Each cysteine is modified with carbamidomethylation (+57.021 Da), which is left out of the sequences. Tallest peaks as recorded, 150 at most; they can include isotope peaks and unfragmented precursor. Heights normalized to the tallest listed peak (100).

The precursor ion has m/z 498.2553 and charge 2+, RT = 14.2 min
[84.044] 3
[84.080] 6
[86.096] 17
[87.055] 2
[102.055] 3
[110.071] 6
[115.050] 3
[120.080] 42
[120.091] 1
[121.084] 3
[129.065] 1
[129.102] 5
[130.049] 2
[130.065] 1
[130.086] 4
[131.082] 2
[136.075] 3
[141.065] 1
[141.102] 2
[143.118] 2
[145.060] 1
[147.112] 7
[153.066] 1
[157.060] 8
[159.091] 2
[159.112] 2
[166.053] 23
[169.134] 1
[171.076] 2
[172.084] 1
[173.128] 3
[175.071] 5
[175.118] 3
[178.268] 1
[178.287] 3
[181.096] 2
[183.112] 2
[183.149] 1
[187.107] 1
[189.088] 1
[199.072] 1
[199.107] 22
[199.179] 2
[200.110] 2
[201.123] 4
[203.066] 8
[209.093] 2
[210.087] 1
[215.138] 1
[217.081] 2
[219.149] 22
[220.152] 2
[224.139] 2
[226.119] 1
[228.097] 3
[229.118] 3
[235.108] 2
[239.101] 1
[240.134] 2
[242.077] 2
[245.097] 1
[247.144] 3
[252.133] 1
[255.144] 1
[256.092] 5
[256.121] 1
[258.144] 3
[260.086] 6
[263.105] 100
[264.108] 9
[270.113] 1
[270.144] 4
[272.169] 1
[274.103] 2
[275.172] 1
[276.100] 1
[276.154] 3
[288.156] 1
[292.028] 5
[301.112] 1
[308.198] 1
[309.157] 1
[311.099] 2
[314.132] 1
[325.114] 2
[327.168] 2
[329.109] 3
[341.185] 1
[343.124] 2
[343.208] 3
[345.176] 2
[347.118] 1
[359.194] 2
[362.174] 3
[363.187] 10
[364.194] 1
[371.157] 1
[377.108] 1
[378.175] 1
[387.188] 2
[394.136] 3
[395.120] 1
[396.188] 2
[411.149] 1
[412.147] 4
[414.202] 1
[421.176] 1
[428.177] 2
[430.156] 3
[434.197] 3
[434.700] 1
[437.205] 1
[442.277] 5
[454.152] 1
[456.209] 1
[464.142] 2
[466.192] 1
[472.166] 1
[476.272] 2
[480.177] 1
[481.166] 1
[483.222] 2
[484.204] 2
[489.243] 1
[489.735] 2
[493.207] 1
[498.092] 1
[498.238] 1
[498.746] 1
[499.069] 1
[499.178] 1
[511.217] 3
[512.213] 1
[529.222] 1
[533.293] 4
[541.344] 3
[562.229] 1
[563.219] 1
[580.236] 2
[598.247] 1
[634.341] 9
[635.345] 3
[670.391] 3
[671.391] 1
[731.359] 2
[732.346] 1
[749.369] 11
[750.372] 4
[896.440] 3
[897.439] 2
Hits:
- VFDTGLSEK - 99%
Calculated mass: 994.4971 Da
Precursor error: -1.1 ppm
Explained intensity: 35%
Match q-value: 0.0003
From protein: Membrane-bound transcription factor site-1 protease (MBTPS1, Q14703)
Location: 216-224
Neutral mass: 994.496 Da
Cleavage: one end was not made by the enzyme
Residues the ladder does not order: none
Peaks accounted for: Imm-F 120.080 | a2 219.149 | Imm-L/I 86.096 | y7 749.369 | y3 363.187 | y6 634.341 | y1 147.112 | Imm-K-NH3 84.080 | y1-H2O 129.102 | DTG-H2O internal 256.092 | y5 533.293 | y1-NH3 130.086 | y7 isotope 750.372 | y2-H2O 258.144 | b2 247.144 | y8 896.440 | y2 276.154 | y6 isotope 635.345 | Imm-E-H2O 84.044 | Imm-F isotope 121.084 | b3 362.174 | Imm-E 102.055 | DTG internal 274.103 | y4 476.272 | y8 isotope 897.439 | y7-H2O 731.359 | TGLS internal 359.194 | y3-H2O 345.176 | DTGL internal 387.188 | a2 isotope 220.152 | precursor-NH3++ 489.735 | y7-NH3 732.346 | y3 isotope 364.194 | y6-NH3++ 309.157 | precursor-H2O++ 489.243

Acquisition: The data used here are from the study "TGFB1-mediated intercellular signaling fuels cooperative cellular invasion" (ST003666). Sample from Homo sapiens. Experimental condition: material: conditioned medium; strain: follower subpopulation. Digest: trypsin. Instrument: Thermo Orbitrap Fusion Lumos Tribrid, HCD.